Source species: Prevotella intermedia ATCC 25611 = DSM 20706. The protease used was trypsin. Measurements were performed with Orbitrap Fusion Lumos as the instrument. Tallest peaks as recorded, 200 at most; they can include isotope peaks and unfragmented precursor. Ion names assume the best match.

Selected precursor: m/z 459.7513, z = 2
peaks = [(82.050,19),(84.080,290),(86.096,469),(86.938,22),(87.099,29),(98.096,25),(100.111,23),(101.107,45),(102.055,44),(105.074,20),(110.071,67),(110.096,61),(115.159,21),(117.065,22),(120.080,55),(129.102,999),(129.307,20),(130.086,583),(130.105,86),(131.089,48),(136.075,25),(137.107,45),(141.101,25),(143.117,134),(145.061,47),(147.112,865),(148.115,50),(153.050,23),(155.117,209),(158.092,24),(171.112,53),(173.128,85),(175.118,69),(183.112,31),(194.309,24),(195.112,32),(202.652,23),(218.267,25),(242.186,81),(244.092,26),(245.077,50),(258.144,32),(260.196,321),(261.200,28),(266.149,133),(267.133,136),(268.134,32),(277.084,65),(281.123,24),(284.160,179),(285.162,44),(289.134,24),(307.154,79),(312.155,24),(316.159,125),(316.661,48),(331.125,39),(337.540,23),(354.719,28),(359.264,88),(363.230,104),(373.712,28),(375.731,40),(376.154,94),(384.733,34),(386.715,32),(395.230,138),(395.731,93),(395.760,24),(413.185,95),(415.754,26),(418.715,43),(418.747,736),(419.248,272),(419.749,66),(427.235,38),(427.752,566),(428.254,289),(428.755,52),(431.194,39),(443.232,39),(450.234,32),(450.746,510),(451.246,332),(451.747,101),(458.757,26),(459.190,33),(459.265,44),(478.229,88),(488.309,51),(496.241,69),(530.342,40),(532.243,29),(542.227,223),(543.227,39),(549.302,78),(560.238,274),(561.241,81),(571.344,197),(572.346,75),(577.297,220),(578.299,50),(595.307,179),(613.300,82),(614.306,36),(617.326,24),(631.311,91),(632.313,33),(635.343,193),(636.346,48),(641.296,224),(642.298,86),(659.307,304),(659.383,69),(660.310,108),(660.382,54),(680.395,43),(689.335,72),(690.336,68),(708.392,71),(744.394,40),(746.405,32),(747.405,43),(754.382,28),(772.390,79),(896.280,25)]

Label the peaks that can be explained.
147.112  y_1
260.196  y_2
359.264  y_3
488.309  y_4
431.194  b_3
560.238  b_4
659.307  b_5
772.390  b_6
129.102  y_1-H2O
130.086  y_1-NH3
242.186  y_2-H2O
413.185  b_3-H2O
496.241  b_4-CH4SO
542.227  b_4-H2O
595.307  b_5-CH4SO
641.296  b_5-H2O
708.392  b_6-CH4SO
754.382  b_6-H2O
532.243  a_4
631.311  a_5
744.394  a_6
427.752  parent-CH4SO 2+
450.746  parent-H2O 2+
84.080  imm(K-NH3)
86.096  imm(L/I)
101.107  imm(K)
102.055  imm(E)
87.099  imm(L/I) isotope
130.105  y_1-H2O isotope
131.089  y_1-NH3 isotope
148.115  y_1 isotope
261.200  y_2 isotope
428.254  parent-CH4SO 2+ isotope
428.755  parent-CH4SO 2+ 2nd isotope
451.246  parent-H2O 2+ isotope
451.747  parent-H2O 2+ 2nd isotope
543.227  b_4-H2O isotope
561.241  b_4 isotope
632.313  a_5 isotope
642.298  b_5-H2O isotope
660.310  b_5 isotope

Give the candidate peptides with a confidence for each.
(ac)-M(ox)QIEVLK
Confidence in the match: 95%

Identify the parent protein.
Aspartate 1-decarboxylase (panD, A0A1P8JNL1), residues 1 to 7.

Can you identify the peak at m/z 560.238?
m/z 560.238 is due to b_4, that is, the first 4 residues (MQIE), charge 1+.

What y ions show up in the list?
y1, y2, y3 and y4.

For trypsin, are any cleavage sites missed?
None were missed.